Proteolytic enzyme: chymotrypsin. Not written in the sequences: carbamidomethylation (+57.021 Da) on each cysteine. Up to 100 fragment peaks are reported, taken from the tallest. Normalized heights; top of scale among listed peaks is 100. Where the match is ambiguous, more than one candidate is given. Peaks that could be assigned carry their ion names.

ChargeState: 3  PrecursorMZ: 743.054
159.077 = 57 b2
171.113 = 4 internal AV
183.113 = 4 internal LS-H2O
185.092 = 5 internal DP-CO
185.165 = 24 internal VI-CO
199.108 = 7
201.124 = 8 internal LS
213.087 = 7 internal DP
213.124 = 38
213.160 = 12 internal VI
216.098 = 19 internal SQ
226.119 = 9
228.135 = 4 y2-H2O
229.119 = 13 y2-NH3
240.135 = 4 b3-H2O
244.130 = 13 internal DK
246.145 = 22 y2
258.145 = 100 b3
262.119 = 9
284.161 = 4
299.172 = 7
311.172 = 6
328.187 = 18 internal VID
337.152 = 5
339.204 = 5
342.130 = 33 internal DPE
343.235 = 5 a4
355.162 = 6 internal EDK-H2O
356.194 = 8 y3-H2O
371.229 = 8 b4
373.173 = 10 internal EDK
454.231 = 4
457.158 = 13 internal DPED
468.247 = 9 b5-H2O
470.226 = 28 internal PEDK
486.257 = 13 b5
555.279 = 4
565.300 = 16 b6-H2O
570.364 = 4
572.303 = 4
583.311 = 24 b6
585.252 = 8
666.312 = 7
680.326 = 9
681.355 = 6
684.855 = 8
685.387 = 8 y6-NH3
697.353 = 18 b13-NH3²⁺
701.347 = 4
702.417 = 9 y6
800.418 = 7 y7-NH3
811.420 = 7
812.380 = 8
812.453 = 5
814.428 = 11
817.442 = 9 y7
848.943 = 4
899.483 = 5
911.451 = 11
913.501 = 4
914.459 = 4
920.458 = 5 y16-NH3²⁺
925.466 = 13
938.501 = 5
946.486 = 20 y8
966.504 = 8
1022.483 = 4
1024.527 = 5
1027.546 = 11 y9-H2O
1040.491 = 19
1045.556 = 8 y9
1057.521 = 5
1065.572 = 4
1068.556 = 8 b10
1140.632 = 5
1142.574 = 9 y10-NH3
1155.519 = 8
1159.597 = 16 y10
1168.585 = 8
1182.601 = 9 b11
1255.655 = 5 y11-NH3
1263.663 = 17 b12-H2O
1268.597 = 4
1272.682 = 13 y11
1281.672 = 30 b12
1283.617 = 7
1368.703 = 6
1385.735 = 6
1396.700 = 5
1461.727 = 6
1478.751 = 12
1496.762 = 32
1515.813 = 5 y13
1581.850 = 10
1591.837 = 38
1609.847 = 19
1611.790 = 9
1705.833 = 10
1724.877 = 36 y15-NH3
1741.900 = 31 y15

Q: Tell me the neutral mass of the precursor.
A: Subtract 1.00728 from the m/z and multiply the result by 3: 2226.140 Da.

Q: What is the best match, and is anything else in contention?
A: SAVIDPEDKLNVEDKLSQIN, 0.99

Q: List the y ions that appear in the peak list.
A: y2, y6, y7, y8, y9, y10, y11, y13 and y15.